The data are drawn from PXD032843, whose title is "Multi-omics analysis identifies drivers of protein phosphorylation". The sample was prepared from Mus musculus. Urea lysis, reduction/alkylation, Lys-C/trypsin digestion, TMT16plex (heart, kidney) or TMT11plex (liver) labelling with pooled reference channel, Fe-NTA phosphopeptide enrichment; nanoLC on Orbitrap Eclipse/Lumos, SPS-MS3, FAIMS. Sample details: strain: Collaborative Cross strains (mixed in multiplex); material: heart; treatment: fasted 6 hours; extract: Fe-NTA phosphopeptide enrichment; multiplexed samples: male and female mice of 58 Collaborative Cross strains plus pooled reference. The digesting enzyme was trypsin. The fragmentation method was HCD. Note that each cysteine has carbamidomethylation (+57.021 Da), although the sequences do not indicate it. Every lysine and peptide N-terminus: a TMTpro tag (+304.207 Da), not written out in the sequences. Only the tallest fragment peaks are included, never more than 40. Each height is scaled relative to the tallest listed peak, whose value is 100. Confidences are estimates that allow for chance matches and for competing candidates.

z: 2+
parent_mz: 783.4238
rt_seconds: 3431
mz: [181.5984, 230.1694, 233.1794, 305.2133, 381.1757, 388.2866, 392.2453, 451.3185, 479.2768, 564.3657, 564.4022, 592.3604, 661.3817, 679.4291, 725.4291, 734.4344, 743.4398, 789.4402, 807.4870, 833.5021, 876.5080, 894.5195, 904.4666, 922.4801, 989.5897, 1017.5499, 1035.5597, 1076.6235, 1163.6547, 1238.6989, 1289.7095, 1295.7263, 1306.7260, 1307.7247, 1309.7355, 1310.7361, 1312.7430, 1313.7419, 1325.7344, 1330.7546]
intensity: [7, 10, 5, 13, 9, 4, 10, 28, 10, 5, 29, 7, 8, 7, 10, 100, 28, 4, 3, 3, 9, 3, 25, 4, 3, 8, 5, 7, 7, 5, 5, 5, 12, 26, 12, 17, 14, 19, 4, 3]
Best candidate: SSIS(ph)QDLK
Assignment confidence: very high, 99%
Modified residues: phosphorylation on S4
Chemical formula: C52[13C]14H115N12[15N]4O24P
Theoretical neutral mass: 1564.8359 Da
Intensity explained: 56%
Bonds covered: 7 of 7
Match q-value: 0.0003
Taxon: Mus musculus
Neutral mass: 1564.833 Da
Peaks accounted for:
m/z 305.2133: intact tag
m/z 392.2453: b1
m/z 451.3185: y1
m/z 479.2768: b2
m/z 564.3657: a3
m/z 564.4022: y2
m/z 592.3604: b3
m/z 661.3817: b4-H3PO4
m/z 679.4291: y3
m/z 734.4344: prec-H3PO4^2
m/z 789.4402: b5-H3PO4
m/z 807.4870: y4
m/z 876.5080: y5-H3PO4
m/z 904.4666: b6-H3PO4
m/z 989.5897: y6-H3PO4
m/z 1017.5499: b7-H3PO4
m/z 1076.6235: y7-H3PO4